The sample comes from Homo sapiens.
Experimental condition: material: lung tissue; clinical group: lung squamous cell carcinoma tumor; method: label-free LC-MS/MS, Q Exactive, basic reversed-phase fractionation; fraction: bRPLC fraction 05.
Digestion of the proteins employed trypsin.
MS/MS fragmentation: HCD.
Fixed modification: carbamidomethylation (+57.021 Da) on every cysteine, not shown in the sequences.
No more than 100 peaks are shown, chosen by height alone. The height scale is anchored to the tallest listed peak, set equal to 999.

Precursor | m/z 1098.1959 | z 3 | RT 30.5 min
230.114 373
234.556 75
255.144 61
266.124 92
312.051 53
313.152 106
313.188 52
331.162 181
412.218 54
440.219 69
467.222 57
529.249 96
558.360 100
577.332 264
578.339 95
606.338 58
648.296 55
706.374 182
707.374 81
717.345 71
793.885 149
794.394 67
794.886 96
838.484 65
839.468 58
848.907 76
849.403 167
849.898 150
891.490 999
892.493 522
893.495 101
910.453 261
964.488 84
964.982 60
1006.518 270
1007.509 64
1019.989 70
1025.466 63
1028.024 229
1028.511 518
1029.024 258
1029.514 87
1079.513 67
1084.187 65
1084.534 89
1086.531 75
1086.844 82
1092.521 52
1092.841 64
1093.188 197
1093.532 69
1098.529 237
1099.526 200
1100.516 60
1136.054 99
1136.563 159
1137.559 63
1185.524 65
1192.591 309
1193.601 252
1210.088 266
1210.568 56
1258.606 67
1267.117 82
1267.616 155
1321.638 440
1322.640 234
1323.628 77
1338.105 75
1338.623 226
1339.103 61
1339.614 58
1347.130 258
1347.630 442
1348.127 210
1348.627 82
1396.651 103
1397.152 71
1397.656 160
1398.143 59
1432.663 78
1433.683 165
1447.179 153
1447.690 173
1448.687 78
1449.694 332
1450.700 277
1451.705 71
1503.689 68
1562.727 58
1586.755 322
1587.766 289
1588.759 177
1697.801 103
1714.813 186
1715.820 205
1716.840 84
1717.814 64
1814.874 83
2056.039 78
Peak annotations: 577.332 y5, 706.374 y6 +E, 891.490 y8 +GK, 1006.518 y9 +D, 1192.591 y10 +W, 1321.638 y11 +E, 1449.694 y12 +Q, 1586.755 y13 +H, 793.885 y13²⁺, 1714.813 y14 +Q, 1028.024 y18²⁺, 1136.054 y20²⁺ +TD, 648.296 b11²⁺, 1432.663 y12-NH3, 1697.801 y14-NH3, 848.907 y14-H2O²⁺, 849.403 y14-NH3²⁺, 1338.105 y23-NH3²⁺, 255.144 b2-H2O, 1092.521 precursor-NH3³⁺, 230.114 internal TQ, 266.124 internal QH, 313.152 internal TQT-H2O, 331.162 internal TQT, 578.339 y5 isotope, 707.374 y6 isotope, 794.394 y13²⁺ isotope, 849.898 y14-NH3²⁺ isotope, 892.493 y8 isotope, 893.495 y8 2nd isotope, 1136.563 y20²⁺ isotope, 1193.601 y10 isotope, 1322.640 y11 isotope, 1450.700 y12 isotope, 1451.705 y12 2nd isotope, 1587.766 y13 isotope, 1588.759 y13 2nd isotope, 1715.820 y14 isotope
Potential peptides:
1. (carb)-KTQTVCNFTDGALVQHQEWDGKESTITR | probable, 90%
Elemental formula: C139H218N42O49S | Source protein: Fatty acid-binding protein 5 (FABP5, Q01469) | Neutral mass: 3291.566 Da | Residues the ladder does not order: K1-F8, T9-D10, A12-V14, G21-K22, S24-R28